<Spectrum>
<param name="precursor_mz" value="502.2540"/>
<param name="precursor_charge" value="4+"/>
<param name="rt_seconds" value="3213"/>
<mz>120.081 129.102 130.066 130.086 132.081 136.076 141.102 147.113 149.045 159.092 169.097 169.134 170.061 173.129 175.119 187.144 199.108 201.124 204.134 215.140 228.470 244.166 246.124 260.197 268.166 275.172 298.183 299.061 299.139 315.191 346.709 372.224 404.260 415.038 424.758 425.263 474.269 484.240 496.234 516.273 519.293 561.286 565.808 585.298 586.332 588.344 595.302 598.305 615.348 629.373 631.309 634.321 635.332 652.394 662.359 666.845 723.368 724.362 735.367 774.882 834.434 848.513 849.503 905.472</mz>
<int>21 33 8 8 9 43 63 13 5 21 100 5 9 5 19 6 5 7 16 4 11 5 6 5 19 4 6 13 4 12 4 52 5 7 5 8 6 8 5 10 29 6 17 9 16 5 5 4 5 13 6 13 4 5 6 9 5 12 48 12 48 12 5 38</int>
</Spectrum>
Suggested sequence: WGTLTDCVVMRDPQTKR, 0.90
Theoretical neutral mass: 2004.9874 Da; Explained intensity: 15%; Bonds covered: 9 of 16; Source protein: Heterogeneous nuclear ribonucleoprotein A3 (HNRNPA3, P51991); Protein positions: 58-74; Taxon: Homo sapiens; Neutral mass: 2004.987 Da; Order taken from the database: W1-L4, M10-D12, P13-Q14, T15-K16
Fragment annotation: immonium W (159.092) | y1 (175.119) | y5++ (315.191) | y3 (404.260) | y8++ (516.273) | y9++ (565.808) | y10++ (615.348) | y5 (629.373) | y11++ (666.845) | y12++ (724.362) | y13++ (774.882)

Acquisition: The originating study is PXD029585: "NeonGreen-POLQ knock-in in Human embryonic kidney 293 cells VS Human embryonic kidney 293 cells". The biological source of the sample is Homo sapiens. Sample conditions: strain: HEK-293T; material: nuclear extract; extract: mNeonGreen-Trap immunoprecipitation. The protein sample was treated with trypsin for digestion. Acquired on Orbitrap Exploris 480 with HCD.